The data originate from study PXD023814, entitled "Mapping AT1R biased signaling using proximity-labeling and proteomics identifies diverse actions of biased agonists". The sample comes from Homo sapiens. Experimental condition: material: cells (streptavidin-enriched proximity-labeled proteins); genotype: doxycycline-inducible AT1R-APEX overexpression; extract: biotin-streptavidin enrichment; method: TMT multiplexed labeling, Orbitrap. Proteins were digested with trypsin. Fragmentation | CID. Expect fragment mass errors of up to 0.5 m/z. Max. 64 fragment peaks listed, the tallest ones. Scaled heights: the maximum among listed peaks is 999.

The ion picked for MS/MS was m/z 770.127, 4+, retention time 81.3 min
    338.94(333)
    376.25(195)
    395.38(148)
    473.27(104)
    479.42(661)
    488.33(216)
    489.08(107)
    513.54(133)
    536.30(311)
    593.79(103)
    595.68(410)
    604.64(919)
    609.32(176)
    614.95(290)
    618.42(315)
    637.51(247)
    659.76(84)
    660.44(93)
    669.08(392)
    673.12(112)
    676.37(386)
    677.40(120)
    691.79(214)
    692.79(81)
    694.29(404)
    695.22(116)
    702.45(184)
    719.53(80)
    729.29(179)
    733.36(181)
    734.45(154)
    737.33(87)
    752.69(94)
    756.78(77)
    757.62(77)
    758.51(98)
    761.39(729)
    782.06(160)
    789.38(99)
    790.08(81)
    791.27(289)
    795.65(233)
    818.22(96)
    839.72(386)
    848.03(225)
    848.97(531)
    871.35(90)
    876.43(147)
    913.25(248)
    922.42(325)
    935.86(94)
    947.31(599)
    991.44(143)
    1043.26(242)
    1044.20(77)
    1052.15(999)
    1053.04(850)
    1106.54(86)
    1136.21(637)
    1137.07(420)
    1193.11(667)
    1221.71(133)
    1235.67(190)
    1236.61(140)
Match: (tmt)-VLATDFDDEFDDEEPLPAIGTC(cam)K(tmt) with a sodium ion in place of a proton (+21.982 Da) (unlocalised)
Probability: 0.90
Labelled peaks: y1 = 376.25 | y7++ = 488.33 | b3 = 513.54 | y2 = 536.30 | y3 = 637.51 | y10++ = 669.08 | y4 = 694.29 | y4 M+1 = 695.22 | b5 = 729.29 | y11++ = 733.36 | y5-H2O = 789.38 | y12++ = 791.27 | b13++ = 871.35 | b6 = 876.43 | y14++ = 922.42 | b14++ = 947.31 | b7 = 991.44 | b16++ = 1052.15 | b8 = 1106.54 | b18++ = 1136.21 | b9 = 1235.67 | b9 M+1 = 1236.61